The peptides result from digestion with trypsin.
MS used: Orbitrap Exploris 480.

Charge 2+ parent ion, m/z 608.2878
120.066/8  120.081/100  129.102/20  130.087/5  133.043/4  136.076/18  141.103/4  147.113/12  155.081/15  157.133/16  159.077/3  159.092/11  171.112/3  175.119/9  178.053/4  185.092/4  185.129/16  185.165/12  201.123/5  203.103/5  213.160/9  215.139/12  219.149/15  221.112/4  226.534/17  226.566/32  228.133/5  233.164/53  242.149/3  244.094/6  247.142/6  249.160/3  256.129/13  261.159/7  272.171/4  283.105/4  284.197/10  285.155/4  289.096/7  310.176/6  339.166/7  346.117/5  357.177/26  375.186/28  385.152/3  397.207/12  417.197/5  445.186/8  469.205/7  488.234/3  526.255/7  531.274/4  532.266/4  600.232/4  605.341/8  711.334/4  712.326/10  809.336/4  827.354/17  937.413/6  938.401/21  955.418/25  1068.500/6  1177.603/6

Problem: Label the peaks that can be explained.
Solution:
| m/z | ion |
|---|---|
| 147.113 | y1+ |
| 310.176 | y2+ |
| 397.207 | y3+ |
| 526.255 | y4+ |
| 712.326 | y5+ |
| 827.354 | y6+ |
| 955.418 | y7+ |
| 1068.500 | y8+ |
| 261.159 | b2+ |
| 129.102 | y1-H2O+ |
| 130.087 | y1-NH3+ |
| 809.336 | y6-H2O+ |
| 937.413 | y7-H2O+ |
| 469.205 | y7-H2O++ |
| 233.164 | a2+ |
| 242.149 | internal-LQ |
| 244.094 | internal-QD |
| 357.177 | internal-LQD |
| 120.081 | imm(F) |
| 136.076 | imm(Y) |
| 159.092 | imm(W) |

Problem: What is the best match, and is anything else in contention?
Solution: {"FLQDWESYK": "near certain, 99%"}

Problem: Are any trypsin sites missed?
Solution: No site was missed.